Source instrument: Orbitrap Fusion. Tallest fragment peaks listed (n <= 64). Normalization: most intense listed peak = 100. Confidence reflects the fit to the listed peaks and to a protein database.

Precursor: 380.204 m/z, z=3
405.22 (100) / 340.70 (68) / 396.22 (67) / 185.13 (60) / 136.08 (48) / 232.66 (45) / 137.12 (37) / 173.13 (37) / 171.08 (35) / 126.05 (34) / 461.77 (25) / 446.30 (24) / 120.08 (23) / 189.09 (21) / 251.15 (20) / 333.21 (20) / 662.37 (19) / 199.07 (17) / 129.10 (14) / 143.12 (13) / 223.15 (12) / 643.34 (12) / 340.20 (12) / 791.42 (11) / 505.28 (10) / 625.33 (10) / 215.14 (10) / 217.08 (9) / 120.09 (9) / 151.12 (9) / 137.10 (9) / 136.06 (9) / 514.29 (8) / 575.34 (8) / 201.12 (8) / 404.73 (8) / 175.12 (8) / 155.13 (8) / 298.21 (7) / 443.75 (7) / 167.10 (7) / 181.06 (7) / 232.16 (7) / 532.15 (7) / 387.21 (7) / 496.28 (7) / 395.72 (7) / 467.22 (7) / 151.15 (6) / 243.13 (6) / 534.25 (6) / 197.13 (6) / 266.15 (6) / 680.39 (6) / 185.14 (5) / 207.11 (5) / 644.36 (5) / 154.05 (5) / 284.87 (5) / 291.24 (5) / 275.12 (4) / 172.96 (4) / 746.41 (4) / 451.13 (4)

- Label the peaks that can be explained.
  185.13 y(1), 232.66 y(3)^2, 680.39 y(5), 340.70 y(5)^2, 405.22 y(6)^2, 461.77 y(7)^2, 505.28 y(8)^2, 217.08 b(2), 791.42 y(6)-H2O, 396.22 y(6)-H2O^2, 496.28 y(8)-H2O^2, 199.07 b(2)-H2O, 189.09 a(2), 173.13 internal-SI-CO, 201.12 internal-SI, 215.14 internal-IE-CO, 243.13 internal-IE

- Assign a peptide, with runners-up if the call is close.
  ESIESEIR(+10.01)R(+10.01), probability 0.99

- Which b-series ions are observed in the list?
  b2.

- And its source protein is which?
  Transitional endoplasmic reticulum ATPase (VCP, P55072), residues 701 to 709.

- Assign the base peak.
  Identity of m/z 405.22: y(6)^2 - the last 6 residues (ESEIRR), charge 2+.